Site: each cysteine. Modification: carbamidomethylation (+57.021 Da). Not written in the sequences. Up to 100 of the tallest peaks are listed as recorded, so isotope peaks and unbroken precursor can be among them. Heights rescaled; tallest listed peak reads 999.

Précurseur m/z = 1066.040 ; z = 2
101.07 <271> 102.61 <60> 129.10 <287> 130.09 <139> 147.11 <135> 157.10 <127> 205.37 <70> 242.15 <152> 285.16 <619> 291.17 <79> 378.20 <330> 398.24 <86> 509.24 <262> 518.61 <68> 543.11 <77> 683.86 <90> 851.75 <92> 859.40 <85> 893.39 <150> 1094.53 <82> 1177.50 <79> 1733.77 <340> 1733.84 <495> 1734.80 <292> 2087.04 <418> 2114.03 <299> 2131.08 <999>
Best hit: (+43.01)-LQIPEEEREAVATIMSGSK 0.40; alternatively other 0.60
Neutral mass: 2130.065 Da
What each peak is: 101.07: Q immonium | 129.10: a1 | 130.09: y1-NH3 | 147.11: y1 | 157.10: b1 | 242.15: int(QI) | 285.16: b2 | 291.17: y3 | 378.20: y4 | 398.24: b3 | 509.24: y5 | 1733.84: y16 | 2131.08: p

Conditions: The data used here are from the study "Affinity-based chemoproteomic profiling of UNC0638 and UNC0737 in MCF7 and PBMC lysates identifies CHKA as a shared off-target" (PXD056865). The sample was obtained from Homo sapiens. The digest was prepared with trypsin. The mass spectrometer was Q Exactive. Where isotope peaks gave a fragment's charge, it was converted to its singly charged m/z.